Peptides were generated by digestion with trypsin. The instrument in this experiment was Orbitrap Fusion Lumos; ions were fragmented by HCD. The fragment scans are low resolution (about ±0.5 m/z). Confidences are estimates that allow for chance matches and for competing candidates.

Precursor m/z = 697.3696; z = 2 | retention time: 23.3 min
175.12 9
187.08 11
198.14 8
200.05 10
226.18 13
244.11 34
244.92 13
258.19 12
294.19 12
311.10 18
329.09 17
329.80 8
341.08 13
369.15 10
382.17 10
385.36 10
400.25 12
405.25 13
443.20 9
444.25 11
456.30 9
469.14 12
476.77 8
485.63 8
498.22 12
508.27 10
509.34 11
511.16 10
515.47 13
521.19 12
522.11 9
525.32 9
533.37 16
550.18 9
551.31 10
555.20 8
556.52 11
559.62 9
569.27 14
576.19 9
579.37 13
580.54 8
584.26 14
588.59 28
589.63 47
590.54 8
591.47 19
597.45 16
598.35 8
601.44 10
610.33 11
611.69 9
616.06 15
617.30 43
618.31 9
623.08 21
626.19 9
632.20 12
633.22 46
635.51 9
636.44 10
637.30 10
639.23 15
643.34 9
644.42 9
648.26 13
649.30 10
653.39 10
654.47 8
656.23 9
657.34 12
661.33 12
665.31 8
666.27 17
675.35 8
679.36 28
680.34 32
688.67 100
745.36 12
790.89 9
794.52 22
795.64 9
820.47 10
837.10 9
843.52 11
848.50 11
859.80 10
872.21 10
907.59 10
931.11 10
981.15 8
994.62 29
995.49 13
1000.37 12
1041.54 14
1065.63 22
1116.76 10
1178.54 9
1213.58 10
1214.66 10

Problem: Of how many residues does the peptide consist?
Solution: The peptide has 12 residues.

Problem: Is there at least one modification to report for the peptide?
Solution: Modifications to report: none.

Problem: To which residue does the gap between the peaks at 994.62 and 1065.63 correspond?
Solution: The match is alanine (A): gap 71.01, residue mass 71.04.

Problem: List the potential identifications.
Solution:
1. EAQASLKDKEFK (0.99)

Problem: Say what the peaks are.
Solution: 294.19 -> y2 | 551.31 -> y4 | 666.27 -> y5 | 794.52 -> y6 | 907.59 -> y7 | 994.62 -> y8 | 1065.63 -> y9 | 633.22 -> y11^2+ | 329.09 -> b3 | 400.25 -> b4 | 843.52 -> b8 | 405.25 -> y3-H2O | 311.10 -> b3-H2O | 382.17 -> b4-H2O | 469.14 -> b5-H2O | 533.37 -> y4-H2O or y9^2+ | 688.67 -> prec-H2O^2+ | 795.64 -> y6 isotope | 995.49 -> y8 isotope

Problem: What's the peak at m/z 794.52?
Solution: The peak at m/z 794.52 comes from y6, that is, the last 6 residues (KDKEFK), charge 1+.

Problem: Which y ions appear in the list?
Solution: y2, y4, y5, y6, y7, y8, y9 and y11.

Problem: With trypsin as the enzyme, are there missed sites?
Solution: 2, C-terminal to K7 and K9.